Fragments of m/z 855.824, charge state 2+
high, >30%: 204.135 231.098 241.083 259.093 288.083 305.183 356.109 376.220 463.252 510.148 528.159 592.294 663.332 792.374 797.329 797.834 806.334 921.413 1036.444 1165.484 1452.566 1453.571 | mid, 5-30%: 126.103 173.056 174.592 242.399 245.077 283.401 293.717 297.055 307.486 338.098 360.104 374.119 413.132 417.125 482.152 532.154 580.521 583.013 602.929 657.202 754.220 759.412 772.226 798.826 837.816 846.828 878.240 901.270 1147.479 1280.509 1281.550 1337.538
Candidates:
* EEDGDEDEEAESATGK [very high]
Monoisotopic mass: 1709.6388 Da
Explained intensity: 77%
Cleavages seen: 13 of 15
Protein: Prothymosin alpha (PTMA, P06454)
Location: 74-89
Protein's organism: Homo sapiens
What each peak is: int DG (173.056), y2 (204.135), a2 (231.098), b2-H2O (241.083), int ED (245.077), b2 (259.093), int DGD (288.083), y3 (305.183), b3-H2O (356.109), int DED (360.104), b3 (374.119), y4 (376.220), b4-H2O (413.132), int EDGD (417.125), y5 (463.252), b5-H2O (528.159), y6 (592.294), b6-H2O (657.202), y7 (663.332), b7-H2O (772.226), y8 (792.374), parent-H2O(2+) (846.828), b8-H2O (901.270), y9 (921.413), y10 (1036.444), y11-H2O (1147.479), y11 (1165.484), y12 (1280.509), y13 (1337.538), y14 (1452.566), y14 isotope (1453.571)

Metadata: The biological source of the sample is Homo sapiens. For these spectra the fragmentation method was HCD.